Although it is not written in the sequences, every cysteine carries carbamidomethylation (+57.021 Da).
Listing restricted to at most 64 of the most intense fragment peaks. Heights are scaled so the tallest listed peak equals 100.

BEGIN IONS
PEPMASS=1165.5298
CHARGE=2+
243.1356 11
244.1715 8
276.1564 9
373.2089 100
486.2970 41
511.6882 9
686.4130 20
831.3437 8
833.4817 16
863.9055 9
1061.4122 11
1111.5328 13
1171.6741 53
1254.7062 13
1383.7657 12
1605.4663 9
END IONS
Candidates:
#1 IEEAM[Oxidation]DGSET[Phospho]PQLFTVLPEK (80%)
#2 IEEAM[Oxidation]DGS[Phospho]ETPQLFTVLPEK (10%)
The site of the modification is ambiguous.
Protein's organism: Homo sapiens
Neutral mass: 2329.045 Da
Peak labels for the leading candidate: y2 276.1564 | y3 373.2089 | y4 486.2970 | y6 686.4130 | y7 833.4817 | y10 1171.6741 | b2 243.1356 | y11-H3PO4 1254.7062 | y12-H3PO4 1383.7657 | b10-H3PO4 1061.4122

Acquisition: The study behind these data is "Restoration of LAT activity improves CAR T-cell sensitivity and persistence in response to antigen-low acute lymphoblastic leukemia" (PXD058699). In terms of species, the sample is from Homo sapiens. Digest: trypsin. Spectrometer: Q Exactive HF-X. Processing: isotope clusters collapsed and converted to charge 1; other peaks left as measured.